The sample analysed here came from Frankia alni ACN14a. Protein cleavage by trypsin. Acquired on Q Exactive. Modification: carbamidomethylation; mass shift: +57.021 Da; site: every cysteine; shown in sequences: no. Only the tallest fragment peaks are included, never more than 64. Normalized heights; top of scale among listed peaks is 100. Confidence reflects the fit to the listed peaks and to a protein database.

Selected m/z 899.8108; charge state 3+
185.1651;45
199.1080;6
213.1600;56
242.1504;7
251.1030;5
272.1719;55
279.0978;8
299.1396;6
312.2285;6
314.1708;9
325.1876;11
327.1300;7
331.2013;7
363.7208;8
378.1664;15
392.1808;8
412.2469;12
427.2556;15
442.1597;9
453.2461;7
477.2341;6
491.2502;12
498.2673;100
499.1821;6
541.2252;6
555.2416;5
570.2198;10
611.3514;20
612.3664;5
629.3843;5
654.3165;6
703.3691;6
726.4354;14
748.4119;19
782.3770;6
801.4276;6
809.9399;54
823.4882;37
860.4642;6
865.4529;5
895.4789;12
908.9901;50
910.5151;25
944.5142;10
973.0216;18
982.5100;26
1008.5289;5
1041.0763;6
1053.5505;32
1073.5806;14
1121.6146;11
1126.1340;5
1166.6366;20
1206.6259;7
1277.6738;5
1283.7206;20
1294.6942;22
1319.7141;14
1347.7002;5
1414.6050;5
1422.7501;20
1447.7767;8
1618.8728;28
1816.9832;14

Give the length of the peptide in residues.
It has 24 residues.

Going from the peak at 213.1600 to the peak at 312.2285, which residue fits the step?
The gap amounts to 99.0685; the matching residue is valine (V) at residue mass 99.0684.

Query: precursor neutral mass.
2696.411 Da, which is the difference m/z − 1.00728 multiplied by 3.

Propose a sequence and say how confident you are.
IVVDYYGAPTPVQQLASFHIPEPR
P(correct): 0.90

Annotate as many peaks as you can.
mz,ion
272.1719,y2
498.2673,y4
611.3514,y5
748.4119,y6
895.4789,y7
982.5100,y8
1053.5505,y9
1166.6366,y10
1294.6942,y11
1422.7501,y12
1618.8728,y14
809.9399,y14²⁺
860.4642,y15²⁺
1816.9832,y16
908.9901,y16²⁺
944.5142,y17²⁺
973.0216,y18²⁺
213.1600,b2
312.2285,b3
427.2556,b4
1277.6738,y11-NH3
703.3691,y12-NH3²⁺
801.4276,y14-NH3²⁺
185.1651,a2
199.1080,internal-PT
242.1504,internal-QL
251.1030,internal-DY-CO
279.0978,internal-DY
314.1708,internal-VVD
325.1876,internal-PVQ
378.1664,internal-VDY
442.1597,internal-DYY
453.2461,internal-PVQQ
477.2341,internal-VVDY
499.1821,internal-DYYG

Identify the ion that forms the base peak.
mz=498.2673; ion=y4; description=the last 4 residues (PEPR), charge 1+

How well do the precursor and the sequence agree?
By calculation the m/z is 899.8060, which means an error of +5.3 ppm.

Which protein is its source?
Ribosome-recycling factor (frr, Q0RDQ6), residues 40 to 63.